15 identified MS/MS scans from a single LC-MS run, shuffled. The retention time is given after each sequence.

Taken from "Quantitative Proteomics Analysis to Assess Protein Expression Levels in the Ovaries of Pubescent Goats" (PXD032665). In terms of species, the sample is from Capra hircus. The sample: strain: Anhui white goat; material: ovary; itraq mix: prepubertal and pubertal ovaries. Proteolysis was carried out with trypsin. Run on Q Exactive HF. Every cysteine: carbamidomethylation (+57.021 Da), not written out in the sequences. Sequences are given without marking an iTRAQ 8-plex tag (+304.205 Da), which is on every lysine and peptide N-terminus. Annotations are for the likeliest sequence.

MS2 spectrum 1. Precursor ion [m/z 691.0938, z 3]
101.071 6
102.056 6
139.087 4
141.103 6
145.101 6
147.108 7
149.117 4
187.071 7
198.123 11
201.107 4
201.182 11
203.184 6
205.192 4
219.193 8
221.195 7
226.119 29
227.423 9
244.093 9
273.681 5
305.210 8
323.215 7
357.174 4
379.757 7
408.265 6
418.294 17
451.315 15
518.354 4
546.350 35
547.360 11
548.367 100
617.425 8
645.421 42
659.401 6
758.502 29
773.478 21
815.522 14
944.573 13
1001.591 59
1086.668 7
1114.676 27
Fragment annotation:
y1 +K: 451.315
y2 +P: 548.367
y4 +PQ: 773.478
b1 +L: 418.294
b2 +Q: 546.350
b3 +V: 645.421
b4 +L: 758.502
b5 +G: 815.522
b6 +E: 944.573
b7 +G: 1001.591
b8 +L: 1114.676
y3-NH3: 659.401
a2: 518.354
a3: 617.425
a8: 1086.668
internal GE: 187.071
internal PQ-CO: 198.123
internal PQ: 226.119
internal GEG: 244.093
internal LGEG: 357.174
imm(Q): 101.071
imm(E): 102.056
cleaved tag: 305.210
ID: LQVLGEGLLAPQPK (99%)
Elution time: 55.5 minutes

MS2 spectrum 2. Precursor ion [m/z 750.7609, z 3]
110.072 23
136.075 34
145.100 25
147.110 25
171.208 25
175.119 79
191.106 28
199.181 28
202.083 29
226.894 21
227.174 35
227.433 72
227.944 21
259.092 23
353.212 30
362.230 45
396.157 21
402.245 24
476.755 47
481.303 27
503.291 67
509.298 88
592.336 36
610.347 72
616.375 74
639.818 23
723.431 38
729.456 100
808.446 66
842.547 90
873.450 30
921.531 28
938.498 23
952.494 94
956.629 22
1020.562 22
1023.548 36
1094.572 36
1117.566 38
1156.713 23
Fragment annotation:
y1 +R: 175.119
y3 +QV: 402.245
y4 +T: 503.291
y5 +I: 616.375
y6 +I: 729.456
y7 +L: 842.547
y10 +NSL: 1156.713
b1 +G: 362.230
b2 +F: 509.298
b3 +T: 610.347
b4 +L: 723.431
b6 +ND: 952.494
b7 +A: 1023.548
b8 +A: 1094.572
b3-H2O: 592.336
a2: 481.303
internal LL-CO: 199.181
internal NS: 202.083
internal LL: 227.174
ID: GFTLNDAANSLLIITQVR (99%)
Elution time: 58.9 minutes

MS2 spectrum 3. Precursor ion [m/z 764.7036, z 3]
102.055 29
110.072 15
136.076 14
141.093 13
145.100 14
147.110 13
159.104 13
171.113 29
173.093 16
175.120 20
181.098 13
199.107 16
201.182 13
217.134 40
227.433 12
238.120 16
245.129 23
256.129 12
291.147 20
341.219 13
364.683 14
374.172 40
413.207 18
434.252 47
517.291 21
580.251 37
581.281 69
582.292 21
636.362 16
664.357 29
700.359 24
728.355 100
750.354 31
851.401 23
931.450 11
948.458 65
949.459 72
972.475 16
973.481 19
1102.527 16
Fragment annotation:
y1 +R: 175.120
y5: 580.251
y7 +GI: 750.354
y8 +T: 851.401
y9 +P: 948.458
b1 +E: 434.252
b2 +M[Oxidation]: 581.281
b3 +F: 728.355
b5 +PF: 972.475
y11-H2O: 1102.527
b2-CH4SO: 517.291
b3-CH4SO: 664.357
a3: 700.359
internal GI: 171.113
internal AT: 173.093
internal TP-H2O: 181.098
internal TP: 199.107
internal FP-CO: 217.134
internal PTG-H2O: 238.120
internal FP: 245.129
internal PTG: 256.129
internal PFE: 374.172
imm(E): 102.055
y9 isotope: 949.459
b5 isotope: 973.481
ID: EM[Oxidation]FPFEAATPTGISASCR (99%)
Elution time: 46.4 minutes

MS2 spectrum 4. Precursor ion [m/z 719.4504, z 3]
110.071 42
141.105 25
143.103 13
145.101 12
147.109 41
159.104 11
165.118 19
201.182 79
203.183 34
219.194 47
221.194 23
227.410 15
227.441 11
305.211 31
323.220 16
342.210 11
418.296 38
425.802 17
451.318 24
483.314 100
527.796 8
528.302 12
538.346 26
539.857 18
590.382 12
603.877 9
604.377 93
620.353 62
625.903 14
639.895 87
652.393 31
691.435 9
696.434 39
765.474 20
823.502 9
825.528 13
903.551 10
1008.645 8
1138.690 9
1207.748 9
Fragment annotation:
y1 +K: 451.318
y2 +S: 538.346
y3 +N: 652.393
y4 +L: 765.474
b1 +L: 418.296
b2^2+ +K: 425.802
b3^2+ +D: 483.314
b4^2+ +L: 539.857
b5 +E: 1207.748
b5^2+: 604.377
b6^2+ +A: 639.895
b7^2+ +L: 696.434
cleaved tag: 305.211
ID: LKDLEALLNSK (99%)
Elution time: 55.6 minutes

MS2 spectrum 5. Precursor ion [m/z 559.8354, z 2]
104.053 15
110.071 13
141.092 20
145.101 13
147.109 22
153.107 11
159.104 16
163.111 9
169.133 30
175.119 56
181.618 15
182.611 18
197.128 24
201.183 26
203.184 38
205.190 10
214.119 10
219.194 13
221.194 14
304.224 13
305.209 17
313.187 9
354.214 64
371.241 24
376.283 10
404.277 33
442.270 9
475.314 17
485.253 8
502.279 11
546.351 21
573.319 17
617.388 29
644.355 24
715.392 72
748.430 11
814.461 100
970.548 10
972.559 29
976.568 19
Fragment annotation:
y1 +R: 175.119
y3 +PV: 371.241
y4 +M: 502.279
y5 +A: 573.319
y6 +A: 644.355
y7 +A: 715.392
b1 +V: 404.277
b2 +A: 475.314
b3 +A: 546.351
b4 +A: 617.388
b5 +M: 748.430
y3-NH3: 354.214
y4-NH3: 485.253
a1: 376.283
internal PV-CO: 169.133
internal PV: 197.128
internal AAA: 214.119
imm(M): 104.053
cleaved tag: 305.209
ID: VAAAMPVR (99%)
Elution time: 34.9 minutes

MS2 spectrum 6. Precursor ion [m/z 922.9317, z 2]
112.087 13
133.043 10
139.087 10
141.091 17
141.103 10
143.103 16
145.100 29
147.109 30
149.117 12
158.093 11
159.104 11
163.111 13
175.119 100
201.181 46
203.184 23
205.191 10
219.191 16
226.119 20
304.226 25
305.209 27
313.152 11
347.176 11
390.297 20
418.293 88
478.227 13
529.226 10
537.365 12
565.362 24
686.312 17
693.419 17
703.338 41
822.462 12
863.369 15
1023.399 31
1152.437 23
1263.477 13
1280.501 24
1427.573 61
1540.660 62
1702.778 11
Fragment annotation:
y1 +R: 175.119
y4 +STD: 478.227
y6 +PQ: 703.338
y7 +C: 863.369
y8 +C: 1023.399
y9 +E: 1152.437
y10 +Q: 1280.501
y11 +F: 1427.573
b1 +L: 418.293
b2 +F: 565.362
b3 +Q: 693.419
b4 +E: 822.462
y1-NH3: 158.093
y6-NH3: 686.312
y10-NH3: 1263.477
a1: 390.297
a2: 537.365
internal PQ: 226.119
internal PQS: 313.152
internal PQSTD: 529.226
imm(R-NH3): 112.087
imm(C(cam)): 133.043
ID: LFQECCPQSTDR (99%)
Elution time: 35.7 minutes

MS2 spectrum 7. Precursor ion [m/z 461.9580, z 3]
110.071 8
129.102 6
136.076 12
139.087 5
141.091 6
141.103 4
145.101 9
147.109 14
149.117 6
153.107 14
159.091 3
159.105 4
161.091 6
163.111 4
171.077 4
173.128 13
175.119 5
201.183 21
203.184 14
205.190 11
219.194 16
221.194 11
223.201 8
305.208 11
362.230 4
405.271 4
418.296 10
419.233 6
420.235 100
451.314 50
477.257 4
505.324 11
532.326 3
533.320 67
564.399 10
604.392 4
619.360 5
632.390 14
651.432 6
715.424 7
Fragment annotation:
y1 +K: 451.314
y2 +L: 564.399
y3 +S: 651.432
b1 +D: 420.235
b2 +L: 533.320
b3 +V: 632.390
b4-H2O: 715.424
a2: 505.324
a3: 604.392
ID: DLVTSLK (98%)
Elution time: 38.9 minutes

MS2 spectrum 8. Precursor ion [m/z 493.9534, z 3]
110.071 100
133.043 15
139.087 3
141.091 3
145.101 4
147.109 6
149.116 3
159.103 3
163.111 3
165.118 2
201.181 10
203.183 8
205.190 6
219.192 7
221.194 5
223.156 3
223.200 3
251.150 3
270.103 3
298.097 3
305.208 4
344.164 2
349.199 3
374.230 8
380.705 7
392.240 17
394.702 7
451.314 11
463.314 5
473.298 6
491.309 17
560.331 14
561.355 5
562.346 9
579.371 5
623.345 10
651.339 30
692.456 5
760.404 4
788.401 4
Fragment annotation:
y1 +K: 451.314
y2 +Q: 579.371
y3 +L: 692.456
b1 +S: 392.240
b2 +V: 491.309
b3 +C: 651.339
b4 +H: 788.401
b4^2+: 394.702
y2-NH3: 562.346
b2-H2O: 473.298
a2: 463.314
a3: 623.345
a4: 760.404
internal HL-CO: 223.156
internal HL: 251.150
internal CH: 298.097
imm(H): 110.071
imm(C(cam)): 133.043
cleaved tag: 305.208
ID: SVCHLQK (99%)
Elution time: 24.2 minutes

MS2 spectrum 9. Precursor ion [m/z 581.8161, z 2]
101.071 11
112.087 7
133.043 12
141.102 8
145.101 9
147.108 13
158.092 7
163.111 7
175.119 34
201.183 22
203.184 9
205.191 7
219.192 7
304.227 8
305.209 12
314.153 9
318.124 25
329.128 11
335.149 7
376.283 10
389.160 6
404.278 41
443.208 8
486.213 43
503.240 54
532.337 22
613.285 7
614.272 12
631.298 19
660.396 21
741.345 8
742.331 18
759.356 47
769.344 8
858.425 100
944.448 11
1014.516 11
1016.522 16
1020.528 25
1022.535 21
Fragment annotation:
y1 +R: 175.119
y2 +C: 335.149
y4 +PA: 503.240
y5 +Q: 631.298
y6 +Q: 759.356
b1 +V: 404.278
b2 +Q: 532.337
b3 +Q: 660.396
y1-NH3: 158.092
y2-NH3: 318.124
y3-NH3: 389.160
y4-NH3: 486.213
y5-NH3: 614.272
y6-NH3: 742.331
a1: 376.283
internal PAC: 329.128
imm(Q): 101.071
imm(R-NH3): 112.087
imm(C(cam)): 133.043
ID: VQQPACR (99%)
Elution time: 19.4 minutes

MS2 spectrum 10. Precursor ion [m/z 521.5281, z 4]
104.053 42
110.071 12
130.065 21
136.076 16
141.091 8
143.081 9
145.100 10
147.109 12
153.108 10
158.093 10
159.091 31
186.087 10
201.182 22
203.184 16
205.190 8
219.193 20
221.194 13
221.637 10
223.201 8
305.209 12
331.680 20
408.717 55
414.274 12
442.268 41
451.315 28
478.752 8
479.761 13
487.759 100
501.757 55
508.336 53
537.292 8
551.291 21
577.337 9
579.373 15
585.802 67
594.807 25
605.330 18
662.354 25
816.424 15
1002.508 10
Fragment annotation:
y1 +K: 451.315
y2 +G: 508.336
y3 +A: 579.373
b1 +H: 442.268
b1^2+: 221.637
b2 +Y: 605.330
b3 +G: 662.354
b3^2+: 331.680
b5 +PG: 816.424
b5^2+: 408.717
b6 +W: 1002.508
b6^2+: 501.757
b7^2+ +V: 551.291
b8^2+ +S: 594.807
b8-H2O^2+: 585.802
a1: 414.274
a2: 577.337
internal AN-CO: 158.093
internal AN: 186.087
imm(M): 104.053
imm(H): 110.071
imm(Y): 136.076
imm(W): 159.091
cleaved tag: 305.209
ID: HYGPGWVSMANAGK (99%)
Elution time: 36.1 minutes

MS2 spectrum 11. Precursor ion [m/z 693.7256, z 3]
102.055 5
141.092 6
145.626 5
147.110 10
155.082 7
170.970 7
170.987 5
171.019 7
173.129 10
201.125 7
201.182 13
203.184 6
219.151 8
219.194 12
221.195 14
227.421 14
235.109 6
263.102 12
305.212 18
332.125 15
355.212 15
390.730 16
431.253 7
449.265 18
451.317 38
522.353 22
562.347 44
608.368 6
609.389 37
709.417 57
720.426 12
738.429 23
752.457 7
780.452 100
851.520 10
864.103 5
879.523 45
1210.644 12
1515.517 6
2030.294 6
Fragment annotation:
y1 +K: 451.317
y2 +A: 522.353
y3 +S: 609.389
y4 +E: 738.429
y5 +I: 851.520
b2 +GS: 449.265
b3 +I: 562.347
b4 +F: 709.417
b5 +A: 780.452
b6 +V: 879.523
b2-H2O: 431.253
b9-H2O: 1210.644
a5: 752.457
internal SI-CO: 173.129
internal SI: 201.125
internal FD-CO: 235.109
internal FD: 263.102
imm(E): 102.055
cleaved tag: 305.212
ID: GSIFAVFDSIESAK (99%)
Elution time: 57.8 minutes

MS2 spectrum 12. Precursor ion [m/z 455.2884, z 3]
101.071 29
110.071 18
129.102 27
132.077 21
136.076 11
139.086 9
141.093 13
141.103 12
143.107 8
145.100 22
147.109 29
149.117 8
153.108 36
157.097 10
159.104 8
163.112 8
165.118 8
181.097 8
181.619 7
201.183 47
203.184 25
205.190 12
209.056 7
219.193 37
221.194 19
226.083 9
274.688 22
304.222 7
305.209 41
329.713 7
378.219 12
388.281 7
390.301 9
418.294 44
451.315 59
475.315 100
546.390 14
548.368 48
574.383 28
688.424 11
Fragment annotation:
y1 +K: 451.315
y2 +P: 548.368
y2^2+: 274.688
b1 +I: 418.294
b2 +G: 475.315
b3 +V: 574.383
b4 +N: 688.424
a1: 390.301
a3: 546.390
imm(Q): 101.071
cleaved tag: 305.209
ID: IGVNQPK (99%)
Elution time: 28.2 minutes

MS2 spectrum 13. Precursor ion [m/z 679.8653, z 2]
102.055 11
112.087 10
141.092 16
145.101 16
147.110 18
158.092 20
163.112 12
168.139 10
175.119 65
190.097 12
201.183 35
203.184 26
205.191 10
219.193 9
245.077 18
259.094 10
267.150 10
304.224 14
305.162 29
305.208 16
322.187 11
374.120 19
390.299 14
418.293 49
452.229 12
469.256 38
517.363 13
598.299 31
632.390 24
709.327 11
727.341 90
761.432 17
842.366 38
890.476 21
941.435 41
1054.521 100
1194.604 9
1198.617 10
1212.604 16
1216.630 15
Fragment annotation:
y1 +R: 175.119
y2 +F: 322.187
y3 +F: 469.256
y4 +E: 598.299
y5 +E: 727.341
y6 +D: 842.366
y7 +V: 941.435
b1 +L: 418.293
b2 +V: 517.363
b3 +D: 632.390
b4 +E: 761.432
b5 +E: 890.476
y1-NH3: 158.092
y2-NH3: 305.162
y3-NH3: 452.229
y5-H2O: 709.327
a1: 390.299
internal DE: 245.077
internal EE: 259.094
internal DEE: 374.120
imm(E): 102.055
imm(R-NH3): 112.087
ID: LVDEEFFR (99%)
Elution time: 48.6 minutes

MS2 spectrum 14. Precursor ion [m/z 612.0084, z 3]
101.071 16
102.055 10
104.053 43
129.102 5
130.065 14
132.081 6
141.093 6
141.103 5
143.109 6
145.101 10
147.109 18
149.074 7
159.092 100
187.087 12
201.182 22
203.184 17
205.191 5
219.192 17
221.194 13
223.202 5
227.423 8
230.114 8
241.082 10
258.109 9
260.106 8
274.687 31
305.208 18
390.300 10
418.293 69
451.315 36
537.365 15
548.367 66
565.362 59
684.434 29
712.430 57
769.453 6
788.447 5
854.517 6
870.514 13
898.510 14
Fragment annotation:
y1 +K: 451.315
y2 +P: 548.367
y2^2+: 274.687
b1 +L: 418.293
b2 +F: 565.362
b3 +F: 712.430
b4 +W: 898.510
y4-NH3: 788.447
a1: 390.300
a2: 537.365
a3: 684.434
a4: 870.514
internal QE-CO: 230.114
internal QE: 258.109
internal MQ: 260.106
imm(Q): 101.071
imm(E): 102.055
imm(M): 104.053
imm(W): 159.092
cleaved tag: 305.208
ID: LFFWMQEPK (99%)
Elution time: 58.3 minutes

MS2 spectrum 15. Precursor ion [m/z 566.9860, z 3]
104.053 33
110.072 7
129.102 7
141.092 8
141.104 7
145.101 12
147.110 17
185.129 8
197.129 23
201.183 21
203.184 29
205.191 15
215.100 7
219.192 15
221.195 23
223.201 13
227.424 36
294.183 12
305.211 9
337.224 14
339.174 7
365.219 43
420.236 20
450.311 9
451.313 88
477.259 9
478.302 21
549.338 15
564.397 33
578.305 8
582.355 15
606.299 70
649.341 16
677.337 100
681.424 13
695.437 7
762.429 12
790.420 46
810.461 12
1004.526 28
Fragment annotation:
y1 +K: 451.313
y2 +L: 564.397
y3 +M: 695.437
y4 +D: 810.461
y7^3+ +ALV: 365.219
b1 +D: 420.236
b2 +G: 477.259
b3 +E: 606.299
b4 +A: 677.337
b5 +L: 790.420
a3: 578.305
a4: 649.341
a5: 762.429
internal AL: 185.129
internal VD: 215.100
imm(M): 104.053
cleaved tag: 305.211
ID: DGEALVDMLK (99%)
Elution time: 49.5 minutes